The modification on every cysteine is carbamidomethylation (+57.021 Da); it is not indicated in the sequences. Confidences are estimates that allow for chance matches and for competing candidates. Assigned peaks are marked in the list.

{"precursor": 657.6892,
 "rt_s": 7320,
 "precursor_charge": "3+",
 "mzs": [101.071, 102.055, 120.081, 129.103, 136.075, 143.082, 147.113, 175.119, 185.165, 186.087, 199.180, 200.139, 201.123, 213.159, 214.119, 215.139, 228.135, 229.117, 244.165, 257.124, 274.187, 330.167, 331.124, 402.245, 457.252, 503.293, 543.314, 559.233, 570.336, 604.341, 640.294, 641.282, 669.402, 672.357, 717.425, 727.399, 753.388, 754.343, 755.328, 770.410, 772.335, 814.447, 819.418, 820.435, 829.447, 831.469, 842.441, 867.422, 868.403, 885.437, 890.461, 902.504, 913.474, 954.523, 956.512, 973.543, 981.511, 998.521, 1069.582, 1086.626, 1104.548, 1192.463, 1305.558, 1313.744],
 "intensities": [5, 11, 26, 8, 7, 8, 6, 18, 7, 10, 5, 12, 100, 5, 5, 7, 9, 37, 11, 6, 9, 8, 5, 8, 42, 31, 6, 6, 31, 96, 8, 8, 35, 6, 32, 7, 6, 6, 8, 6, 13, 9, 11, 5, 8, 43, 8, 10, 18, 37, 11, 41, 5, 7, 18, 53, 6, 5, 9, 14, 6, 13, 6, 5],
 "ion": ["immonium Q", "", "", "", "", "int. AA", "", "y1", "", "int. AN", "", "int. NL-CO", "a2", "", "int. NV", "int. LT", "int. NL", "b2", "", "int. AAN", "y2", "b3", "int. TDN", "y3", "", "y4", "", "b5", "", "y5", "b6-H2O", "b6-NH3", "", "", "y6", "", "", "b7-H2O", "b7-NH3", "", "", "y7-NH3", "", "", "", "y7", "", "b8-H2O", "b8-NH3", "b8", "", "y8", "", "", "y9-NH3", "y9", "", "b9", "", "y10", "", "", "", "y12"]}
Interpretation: DLTDNVNLLAANLTTQVR (firm)
Modified residues: none
Formula: C83H143N25O30
Theoretical neutral mass: 1970.0433 Da
Cleavages seen: 14 of 17
Order not fixed by the main ion series: D1-L2, D4-N5, N7-L8

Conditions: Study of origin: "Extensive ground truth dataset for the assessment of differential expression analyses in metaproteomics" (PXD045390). FASP (pure cultures, matrix 1) or S-Trap (matrices 2, 3) lysis and tryptic digestion, C18 desalting; peptides mixed at defined ratios; 1 µg on 75 cm C18 nanoLC, 140 min gradient, Orbitrap Exploris 480 DDA top15. Enzymatic digestion was performed using trypsin. Fragmentation was carried out by HCD, with Orbitrap Exploris 480 as the instrument.